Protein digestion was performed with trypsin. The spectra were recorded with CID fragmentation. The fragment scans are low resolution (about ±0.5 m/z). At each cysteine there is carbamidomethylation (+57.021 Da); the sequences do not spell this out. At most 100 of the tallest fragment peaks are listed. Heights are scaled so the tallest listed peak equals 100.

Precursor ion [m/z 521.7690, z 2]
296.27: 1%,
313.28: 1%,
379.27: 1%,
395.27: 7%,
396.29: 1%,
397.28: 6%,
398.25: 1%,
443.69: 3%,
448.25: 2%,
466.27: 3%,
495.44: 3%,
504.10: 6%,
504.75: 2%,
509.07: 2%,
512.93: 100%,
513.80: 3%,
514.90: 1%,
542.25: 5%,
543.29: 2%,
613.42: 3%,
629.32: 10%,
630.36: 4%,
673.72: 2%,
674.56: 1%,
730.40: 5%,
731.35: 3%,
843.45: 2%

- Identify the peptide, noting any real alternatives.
  QALTSFGYR [very high]

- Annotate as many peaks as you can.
  y3 395.27
y4 542.25
y5 629.32
y6 730.40
y7 843.45
b4-NH3 397.28
parent-H2O^2+ 512.93
b4-NH3 iso1 398.25
y4 iso1 543.29
y6 iso1 731.35

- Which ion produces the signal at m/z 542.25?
  The peak at m/z 542.25 is y4: the last 4 residues (FGYR), charge 1+.